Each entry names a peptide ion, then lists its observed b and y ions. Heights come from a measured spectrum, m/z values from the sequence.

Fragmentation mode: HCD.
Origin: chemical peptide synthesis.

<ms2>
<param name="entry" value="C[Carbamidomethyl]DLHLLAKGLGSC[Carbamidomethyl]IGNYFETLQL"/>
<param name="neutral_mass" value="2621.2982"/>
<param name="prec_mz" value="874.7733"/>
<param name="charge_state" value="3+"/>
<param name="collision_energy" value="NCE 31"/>
<Mz>132.102 260.160 373.245 389.149 526.208 561.310 639.292 713.352 752.376 769.895 798.405 823.413 855.427 936.958 951.508 1010.493 1075.014 1125.538 1182.080</Mz>
<height>46 569 39 69 189 84 257 86 373 172 86 450 649 999 73 424 473 243 61</height>
<ann>"y1" "y2" "y3" "b3" "b4" "b10(2+)" "b5" "b13(2+)" "b6" "b14(2+)" "b15(2+)" "b7" "b16(2+)" "b17(2+)" "b8" "b18(2+)" "b19(2+)" "b20(2+)" "b21(2+)"</ann>
</ms2>

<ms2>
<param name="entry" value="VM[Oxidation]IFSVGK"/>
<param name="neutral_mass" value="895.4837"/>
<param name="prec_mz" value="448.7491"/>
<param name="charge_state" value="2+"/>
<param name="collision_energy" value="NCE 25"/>
<Mz>147.113 204.134 247.111 303.203 325.697 360.195 390.235 399.215 507.264 537.303 594.296 650.387 693.364 750.385 797.423</Mz>
<height>33 112 343 43 4 92 118 155 14 289 13 999 2 2 255</height>
<ann>"y1" "y2" "b2" "y3" "y6(2+)" "b3" "y4" "y7(2+)" "b4" "y5" "b5" "y6" "b6" "b7" "y7"</ann>
</ms2>

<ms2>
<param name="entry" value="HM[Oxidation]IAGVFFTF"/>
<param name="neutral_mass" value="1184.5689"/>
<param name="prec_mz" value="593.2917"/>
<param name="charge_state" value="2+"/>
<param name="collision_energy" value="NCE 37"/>
<Mz>166.086 267.134 285.102 313.160 398.186 469.223 526.244 625.313 772.381 919.449</Mz>
<height>784 611 398 26 150 145 255 999 749 108</height>
<ann>"y1" "y2" "b2" "b6(2+)" "b3" "b4" "b5" "b6" "b7" "b8"</ann>
</ms2>

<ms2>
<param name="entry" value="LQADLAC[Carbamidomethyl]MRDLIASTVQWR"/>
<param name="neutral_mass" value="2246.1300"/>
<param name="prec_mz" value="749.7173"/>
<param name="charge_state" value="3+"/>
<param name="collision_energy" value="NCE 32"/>
<Mz>175.119 242.150 313.187 361.198 428.214 489.257 587.771 588.325 644.313 689.373 738.393 776.405 818.408 847.442 853.927 910.469 960.526 967.982 1003.501 1067.530 1073.610 1188.637</Mz>
<height>77 294 39 24 20 30 23 58 30 64 69 86 117 209 243 417 73 340 999 83 49 32</height>
<ann>"y1" "b2" "b3" "y2" "b4" "y3" "b10(2+)" "y4" "b11(2+)" "y5" "y12(2+)" "y6" "y13(2+)" "y7" "y14(2+)" "y15(2+)" "y8" "y16(2+)" "y17(2+)" "y18(2+)" "y9" "y10"</ann>
</ms2>

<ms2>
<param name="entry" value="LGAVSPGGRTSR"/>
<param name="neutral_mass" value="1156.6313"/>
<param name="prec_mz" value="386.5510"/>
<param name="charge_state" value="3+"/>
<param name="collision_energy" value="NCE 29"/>
<Mz>171.113 175.119 242.150 262.151 365.701 409.217 458.752 494.270 522.781</Mz>
<height>102 41 48 11 82 271 187 320 999</height>
<ann>"b2" "y1" "b3" "y2" "y7(2+)" "y8(2+)" "y9(2+)" "y10(2+)" "y11(2+)"</ann>
</ms2>

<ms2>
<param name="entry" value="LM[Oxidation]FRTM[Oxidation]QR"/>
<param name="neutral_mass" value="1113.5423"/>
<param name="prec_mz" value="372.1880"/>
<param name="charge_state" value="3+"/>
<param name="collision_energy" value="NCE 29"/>
<Mz>175.119 261.127 303.178 354.185 427.719 450.213 501.236 551.261</Mz>
<height>295 83 91 136 999 23 684 145</height>
<ann>"y1" "b2" "y2" "y5(2+)" "y6(2+)" "y3" "y7(2+)" "y4"</ann>
</ms2>

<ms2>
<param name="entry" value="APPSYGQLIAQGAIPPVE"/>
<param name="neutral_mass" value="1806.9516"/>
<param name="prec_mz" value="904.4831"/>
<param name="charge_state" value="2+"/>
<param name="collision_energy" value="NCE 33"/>
<Mz>148.060 169.097 247.129 266.150 344.182 353.182 441.234 516.245 554.318 573.267 682.377 701.325 810.436 814.409 927.493 998.531 1126.589 1183.611 1254.648 1367.732</Mz>
<height>13 9 20 3 149 6 999 9 9 4 3 19 3 48 82 33 23 27 53 40</height>
<ann>"y1" "b2" "y2" "b3" "y3" "b4" "y4" "b5" "y5" "b6" "y7" "b7" "y8" "b8" "b9" "b10" "b11" "b12" "b13" "b14"</ann>
</ms2>

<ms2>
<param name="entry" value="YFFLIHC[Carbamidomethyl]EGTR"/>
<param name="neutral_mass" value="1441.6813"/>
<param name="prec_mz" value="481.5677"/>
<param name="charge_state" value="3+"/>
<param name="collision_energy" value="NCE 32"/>
<Mz>175.119 276.167 311.139 311.634 333.188 380.164 436.706 458.207 462.231 493.248 566.782 622.261 640.316 759.320 872.404 985.488 1132.557</Mz>
<height>61 10 131 6 126 999 378 22 122 215 420 585 118 683 320 102 6</height>
<ann>"y1" "y2" "b2" "y5(2+)" "y3" "y6(2+)" "y7(2+)" "b3" "y4" "y8(2+)" "y9(2+)" "y5" "y10(2+)" "y6" "y7" "y8" "y9"</ann>
</ms2>